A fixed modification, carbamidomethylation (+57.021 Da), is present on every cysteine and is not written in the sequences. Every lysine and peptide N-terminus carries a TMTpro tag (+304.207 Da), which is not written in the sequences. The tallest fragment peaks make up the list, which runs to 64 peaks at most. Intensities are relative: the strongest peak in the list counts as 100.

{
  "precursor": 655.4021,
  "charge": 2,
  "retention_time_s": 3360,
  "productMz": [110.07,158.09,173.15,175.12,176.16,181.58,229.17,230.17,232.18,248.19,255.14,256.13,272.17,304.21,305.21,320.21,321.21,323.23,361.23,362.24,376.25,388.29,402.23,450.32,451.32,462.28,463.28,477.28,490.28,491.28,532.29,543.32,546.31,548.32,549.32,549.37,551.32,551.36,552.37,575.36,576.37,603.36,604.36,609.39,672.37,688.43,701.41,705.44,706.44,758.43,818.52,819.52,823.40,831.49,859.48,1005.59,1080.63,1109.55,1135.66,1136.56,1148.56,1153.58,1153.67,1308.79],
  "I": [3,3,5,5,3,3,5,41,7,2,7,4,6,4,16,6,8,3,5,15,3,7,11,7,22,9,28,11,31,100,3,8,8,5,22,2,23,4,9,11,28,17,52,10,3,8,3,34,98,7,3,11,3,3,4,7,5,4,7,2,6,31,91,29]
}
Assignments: 256.13 int. PGT, 305.21 cleaved tag, 362.24 b1, 451.32 y1, 463.28 a2, 491.28 b2, 552.37 y2, 576.37 a3, 604.36 b3, 609.39 y3, 688.43 y4-H2O, 701.41 b4, 706.44 y4, 758.43 b5, 819.52 y5, 831.49 a6, 859.48 b6
Peptide call: GELPGTK
Estimated confidence: 99%
Other possibilities: none
PTMs: only the fixed ones | Elemental formula: C46[13C]14H102N10[15N]4O17 | Theoretical neutral mass: 1308.7898 Da | Intensity explained: 44% | Organism: Mus musculus | Precursor neutral mass: 1308.790 Da

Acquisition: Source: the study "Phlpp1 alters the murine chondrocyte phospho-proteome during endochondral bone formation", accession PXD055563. This sample is of Mus musculus origin. Experimental condition: material: chondrocytes; extract: total protein (unenriched); fraction: 05. Proteolysis: trypsin. The spectra were recorded on Orbitrap Fusion Lumos.